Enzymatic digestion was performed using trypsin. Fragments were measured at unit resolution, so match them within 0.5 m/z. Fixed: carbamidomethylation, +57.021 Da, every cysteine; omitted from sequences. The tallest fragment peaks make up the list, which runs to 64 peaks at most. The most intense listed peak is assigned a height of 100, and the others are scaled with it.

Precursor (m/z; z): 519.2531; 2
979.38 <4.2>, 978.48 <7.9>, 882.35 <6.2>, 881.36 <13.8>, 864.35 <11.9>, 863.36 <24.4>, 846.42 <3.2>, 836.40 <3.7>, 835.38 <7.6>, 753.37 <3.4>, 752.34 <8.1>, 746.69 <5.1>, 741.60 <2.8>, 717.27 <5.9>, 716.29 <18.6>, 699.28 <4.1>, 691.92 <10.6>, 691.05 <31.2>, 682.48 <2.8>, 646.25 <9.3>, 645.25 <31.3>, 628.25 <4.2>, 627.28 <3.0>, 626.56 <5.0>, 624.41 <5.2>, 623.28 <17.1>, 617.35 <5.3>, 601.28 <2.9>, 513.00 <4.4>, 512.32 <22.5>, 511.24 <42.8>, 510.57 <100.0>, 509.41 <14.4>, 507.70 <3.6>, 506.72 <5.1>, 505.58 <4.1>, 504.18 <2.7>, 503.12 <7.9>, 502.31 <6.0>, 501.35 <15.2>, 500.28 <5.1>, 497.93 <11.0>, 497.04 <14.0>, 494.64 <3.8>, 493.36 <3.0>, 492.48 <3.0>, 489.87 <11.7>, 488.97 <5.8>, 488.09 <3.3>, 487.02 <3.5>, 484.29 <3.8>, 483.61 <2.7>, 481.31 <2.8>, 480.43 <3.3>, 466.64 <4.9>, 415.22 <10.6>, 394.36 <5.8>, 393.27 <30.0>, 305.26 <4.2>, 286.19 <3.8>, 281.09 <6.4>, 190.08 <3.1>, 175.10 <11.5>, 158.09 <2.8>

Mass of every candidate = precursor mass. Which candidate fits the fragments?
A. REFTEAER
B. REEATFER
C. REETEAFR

Candidate C.

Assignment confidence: 99%
Ions assigned:
175.10,y1
393.27,y3
623.28,y5
752.34,y6
881.36,y7
286.19,b2
415.22,b3
645.25,b5
716.29,b6
863.36,b7
158.09,y1-17
627.28,b5-18
628.25,b5-17
699.28,b6-17
846.42,b7-17
835.38,a7
510.57,precursor-18(2+)
511.24,precursor-17(2+)
394.36,y3 iso1
624.41,y5 iso1
646.25,b5 iso1
717.27,b6 iso1
753.37,y6 iso1
882.35,y7 iso1